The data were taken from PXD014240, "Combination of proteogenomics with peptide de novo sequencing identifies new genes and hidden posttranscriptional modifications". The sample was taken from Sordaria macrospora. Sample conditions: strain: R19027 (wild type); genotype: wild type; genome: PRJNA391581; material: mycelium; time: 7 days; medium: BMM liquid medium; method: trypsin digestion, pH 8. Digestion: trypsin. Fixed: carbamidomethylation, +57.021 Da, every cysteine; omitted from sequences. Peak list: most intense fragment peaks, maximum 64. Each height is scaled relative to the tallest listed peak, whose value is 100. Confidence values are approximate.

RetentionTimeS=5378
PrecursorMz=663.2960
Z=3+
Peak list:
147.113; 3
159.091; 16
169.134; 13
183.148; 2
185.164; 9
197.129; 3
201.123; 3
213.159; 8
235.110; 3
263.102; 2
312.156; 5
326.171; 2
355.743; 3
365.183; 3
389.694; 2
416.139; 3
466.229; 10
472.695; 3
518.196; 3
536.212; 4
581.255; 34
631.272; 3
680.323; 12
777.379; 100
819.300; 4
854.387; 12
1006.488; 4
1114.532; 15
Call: FDWSFNDADLPVDTW[Dioxidation]K
Certainty: high, 90%
Alternatives: none found
Mods: dioxidation on W15 | Chemical formula: C92H122N20O30 | Monoisotopic mass: 1986.8636 Da | Mass error: +1.3 ppm | Observed mass: 1986.866 Da | Stretches of unproven order: F1-D2, W3-S4, F5-L10
Assigned peaks:
- 147.113: y1
- 159.091: immonium W
- 169.134: PV-CO internal
- 197.129: PV internal
- 235.110: a2
- 263.102: b2
- 312.156: PVD internal
- 326.171: DLP internal
- 365.183: y2
- 416.139: NDAD internal
- 466.229: y3
- 536.212: b4
- 581.255: y4
- 631.272: PVDTW[Dioxidation] internal
- 680.323: y5
- 777.379: y6
- 854.387: y14-H2O++